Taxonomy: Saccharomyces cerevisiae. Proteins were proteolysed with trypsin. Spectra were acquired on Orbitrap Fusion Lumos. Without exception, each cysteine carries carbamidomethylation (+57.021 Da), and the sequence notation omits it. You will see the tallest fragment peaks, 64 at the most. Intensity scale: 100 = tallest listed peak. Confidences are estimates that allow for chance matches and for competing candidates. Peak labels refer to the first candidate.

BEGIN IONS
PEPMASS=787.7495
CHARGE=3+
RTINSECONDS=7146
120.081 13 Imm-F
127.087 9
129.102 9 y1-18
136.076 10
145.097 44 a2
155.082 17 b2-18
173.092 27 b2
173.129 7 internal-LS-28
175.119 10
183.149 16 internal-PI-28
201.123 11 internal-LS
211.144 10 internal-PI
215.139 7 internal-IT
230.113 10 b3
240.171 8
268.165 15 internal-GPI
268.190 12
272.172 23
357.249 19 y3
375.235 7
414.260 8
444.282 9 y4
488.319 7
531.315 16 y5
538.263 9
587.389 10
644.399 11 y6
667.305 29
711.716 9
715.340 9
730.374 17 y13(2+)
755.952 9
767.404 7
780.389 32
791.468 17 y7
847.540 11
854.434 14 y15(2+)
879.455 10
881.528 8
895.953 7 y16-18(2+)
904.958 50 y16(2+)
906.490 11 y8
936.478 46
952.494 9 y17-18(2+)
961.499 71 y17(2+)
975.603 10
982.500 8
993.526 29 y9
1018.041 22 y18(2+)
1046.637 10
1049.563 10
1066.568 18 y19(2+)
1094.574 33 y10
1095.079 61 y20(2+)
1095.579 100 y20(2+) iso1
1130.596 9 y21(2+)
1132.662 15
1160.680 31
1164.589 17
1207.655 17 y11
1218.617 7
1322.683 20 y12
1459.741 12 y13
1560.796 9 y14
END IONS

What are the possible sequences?
TAGPIITFTHDLTSDFLSSPLK
Probability correct: 0.99

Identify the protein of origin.
Regulatory protein SWI6 (SWI6, P09959), residues 210 to 231.

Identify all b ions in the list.
b2 and b3.